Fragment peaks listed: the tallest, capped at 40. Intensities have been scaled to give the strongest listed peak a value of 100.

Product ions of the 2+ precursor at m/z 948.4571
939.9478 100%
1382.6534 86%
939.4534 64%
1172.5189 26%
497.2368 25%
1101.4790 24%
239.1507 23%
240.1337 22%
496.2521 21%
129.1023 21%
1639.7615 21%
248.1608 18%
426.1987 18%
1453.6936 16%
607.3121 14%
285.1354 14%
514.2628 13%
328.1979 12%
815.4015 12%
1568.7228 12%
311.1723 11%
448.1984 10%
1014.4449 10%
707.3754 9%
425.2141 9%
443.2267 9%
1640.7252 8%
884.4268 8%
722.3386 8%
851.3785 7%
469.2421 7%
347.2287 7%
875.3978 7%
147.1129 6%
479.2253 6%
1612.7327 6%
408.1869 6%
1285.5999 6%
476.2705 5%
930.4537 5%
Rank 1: QKADAPIASYEDMQ[Deamidated]VTK (very strong)
Modified residues: deamidation on Q14
Formula: C81H130N20O30S
Monoisotopic mass: 1894.8982 Da
Precursor mass error: +0.7 ppm
Explained intensity: 89%
Cleavages seen: 16 of 16
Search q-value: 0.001
Protein's organism: Cellulophaga lytica
Measured neutral mass: 1894.900 Da
Order not fixed by the main ion series: none
Assigned peaks: 129.1023 (y1-H2O); 147.1129 (y1); 239.1507 (b2-H2O); 240.1337 (b2-NH3); 248.1608 (y2); 311.1723 (b3-NH3); 328.1979 (b3); 347.2287 (y3); 425.2141 (b4-H2O); 426.1987 (b4-NH3); 443.2267 (b4); 476.2705 (y4); 496.2521 (b5-H2O); 497.2368 (b5-NH3); 514.2628 (b5); 607.3121 (y5); 707.3754 (b7-NH3); 722.3386 (y6); 851.3785 (y7); 875.3978 (b16^2+); 884.4268 (y16^2+); 939.4534 (parent-H2O^2+); 939.9478 (parent-NH3^2+); 1014.4449 (y8); 1101.4790 (y9); 1172.5189 (y10); 1285.5999 (y11); 1382.6534 (y12); 1453.6936 (y13); 1568.7228 (y14); 1639.7615 (y15)

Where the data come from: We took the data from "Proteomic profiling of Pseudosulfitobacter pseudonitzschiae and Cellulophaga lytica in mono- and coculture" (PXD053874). The study covers Cellulophaga lytica and Pseudosulfitobacter pseudonitzschiae. Sample conditions: material: cells from agar colonies; medium: RMAR agar (1.2% agar). The sample was digested using trypsin. Fragmentation by HCD; spectra measured on Orbitrap Exploris 480.